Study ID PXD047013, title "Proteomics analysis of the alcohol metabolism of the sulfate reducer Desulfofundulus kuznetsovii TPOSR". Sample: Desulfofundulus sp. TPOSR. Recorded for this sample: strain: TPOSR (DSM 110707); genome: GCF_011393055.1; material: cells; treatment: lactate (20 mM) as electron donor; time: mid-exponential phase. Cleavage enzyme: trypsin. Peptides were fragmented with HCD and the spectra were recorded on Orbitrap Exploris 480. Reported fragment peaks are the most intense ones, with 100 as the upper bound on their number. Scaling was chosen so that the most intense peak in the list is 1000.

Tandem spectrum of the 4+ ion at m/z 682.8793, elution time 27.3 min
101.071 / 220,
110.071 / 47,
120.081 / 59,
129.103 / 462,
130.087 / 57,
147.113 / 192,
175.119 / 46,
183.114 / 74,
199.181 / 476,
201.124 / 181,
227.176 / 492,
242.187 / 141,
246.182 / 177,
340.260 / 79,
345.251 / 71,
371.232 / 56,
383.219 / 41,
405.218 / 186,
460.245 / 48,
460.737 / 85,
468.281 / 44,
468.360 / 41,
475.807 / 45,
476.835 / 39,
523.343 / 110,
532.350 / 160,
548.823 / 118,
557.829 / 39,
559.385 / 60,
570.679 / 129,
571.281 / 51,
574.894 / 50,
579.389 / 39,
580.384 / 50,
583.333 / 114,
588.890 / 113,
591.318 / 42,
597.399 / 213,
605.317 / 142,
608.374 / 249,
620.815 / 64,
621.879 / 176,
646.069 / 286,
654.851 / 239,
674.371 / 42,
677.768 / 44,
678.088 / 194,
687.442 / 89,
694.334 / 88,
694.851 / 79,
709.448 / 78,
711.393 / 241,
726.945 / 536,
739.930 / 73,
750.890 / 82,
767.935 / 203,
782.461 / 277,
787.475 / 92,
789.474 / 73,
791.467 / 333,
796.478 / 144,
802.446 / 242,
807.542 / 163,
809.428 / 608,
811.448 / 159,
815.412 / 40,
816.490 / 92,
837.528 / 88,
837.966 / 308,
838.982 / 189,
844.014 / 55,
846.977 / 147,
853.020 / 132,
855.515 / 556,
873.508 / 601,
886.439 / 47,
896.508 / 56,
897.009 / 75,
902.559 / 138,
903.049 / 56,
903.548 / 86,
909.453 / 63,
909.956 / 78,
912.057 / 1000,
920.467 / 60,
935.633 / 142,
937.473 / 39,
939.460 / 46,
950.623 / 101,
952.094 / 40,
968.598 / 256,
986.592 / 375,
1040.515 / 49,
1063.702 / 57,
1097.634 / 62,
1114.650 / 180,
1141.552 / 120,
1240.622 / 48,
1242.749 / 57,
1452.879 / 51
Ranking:
1) TRAVIITDSDHVILSAVQPETVAHR	0.99
Cleavages seen: 12 of 24
Order not fixed by the main ion series: T1-S9, D10-H11, P19-E20, T21-V22, A23-H24
What each peak is: 809.428 [y7], 837.966 [b16-H2O^2], 802.446 [b15-H2O^2], 711.393 [b13^2], 654.851 [b12^2], 101.071 [imm. Q], 767.935 [b14^2], 405.218 [y7^2], 811.448 [b15^2], 846.977 [b16^2], 605.317 [b11^2], 583.333 [y5], 460.737 [y8-NH3^2], 897.009 [b17^2+i], 920.467 [y8-NH3], 371.232 [internal LSAV], 896.508 [b17^2], 460.245 [y8-H2O^2], 110.071 [imm. H], 175.119 [y1], 591.318 [y16^3], 383.219 [y3]
Apparently also in the isolation window: ILLKEPIKQLGEQTLVVK, charge 3, m/z 683.77; its peaks: 147.113 [y1], 227.176 [b2], 246.182 [y2], 340.260 [b3], 345.251 [y3], 559.385 [y5], 597.399 [b5], 687.442 [y6], 816.490 [y7], 873.508 [y8], 935.633 [b8], 986.592 [y9], 1114.650 [y10], 1242.749 [y11], 1452.879 [y13]